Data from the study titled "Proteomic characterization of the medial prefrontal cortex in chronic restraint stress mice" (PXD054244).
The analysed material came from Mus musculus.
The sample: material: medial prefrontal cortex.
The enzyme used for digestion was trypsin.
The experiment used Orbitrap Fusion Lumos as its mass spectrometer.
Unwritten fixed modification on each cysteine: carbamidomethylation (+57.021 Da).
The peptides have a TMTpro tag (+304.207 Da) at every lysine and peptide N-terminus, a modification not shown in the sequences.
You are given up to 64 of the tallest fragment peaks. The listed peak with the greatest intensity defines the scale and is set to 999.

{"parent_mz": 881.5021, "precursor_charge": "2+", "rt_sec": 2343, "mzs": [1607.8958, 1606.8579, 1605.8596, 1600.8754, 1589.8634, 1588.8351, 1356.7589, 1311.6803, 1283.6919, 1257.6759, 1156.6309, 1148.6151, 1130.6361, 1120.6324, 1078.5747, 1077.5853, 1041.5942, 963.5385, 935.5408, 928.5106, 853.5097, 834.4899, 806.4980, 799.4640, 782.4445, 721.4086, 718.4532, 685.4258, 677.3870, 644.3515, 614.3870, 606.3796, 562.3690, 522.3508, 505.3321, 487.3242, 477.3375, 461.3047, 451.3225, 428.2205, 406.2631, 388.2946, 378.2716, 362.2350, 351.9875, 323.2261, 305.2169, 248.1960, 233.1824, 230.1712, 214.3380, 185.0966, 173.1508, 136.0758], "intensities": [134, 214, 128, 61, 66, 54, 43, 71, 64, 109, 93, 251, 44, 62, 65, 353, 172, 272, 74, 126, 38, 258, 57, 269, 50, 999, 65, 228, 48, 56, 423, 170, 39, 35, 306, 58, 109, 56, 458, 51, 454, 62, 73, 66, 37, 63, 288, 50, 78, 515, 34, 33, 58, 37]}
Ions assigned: y1 +K at 451.32 | y2 +Y at 614.39 | y3 +A at 685.43 | y4 +N at 799.46 | y5 +E at 928.51 | y6 +L at 1041.59 | y7 +D at 1156.63 | y8 +T at 1257.68 | y9 +V at 1356.76 | b1 +T at 406.26 | b2 +V at 505.33 | b3 +T at 606.38 | b4 +D at 721.41 | b5 +L at 834.49 | b6 +E at 963.54 | b7 +N at 1077.59 | b8 +A at 1148.62 | b9 +Y at 1311.68 | y4-NH3 at 782.44 | b2-H2O at 487.32 | a1 at 378.27 | a2 at 477.34 | a5 at 806.50 | a6 at 935.54 | a9 at 1283.69 | Imm-Y at 136.08 | whole tag at 305.22
Best match: TVTDLENAYK
How sure: very high, 99%
Other contenders: none
Modifications: only the fixed ones
Monoisotopic mass: 1760.9806 Da
Error: +5.2 ppm
Backbone bonds with an ion: 9 of 9
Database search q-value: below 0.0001
Protein: Beta-hexosaminidase subunit beta (Hexb, P20060)
Protein positions: 497-506
Taxon: Mus musculus
Measured neutral mass: 1760.990 Da
Order not shown by the fragments: none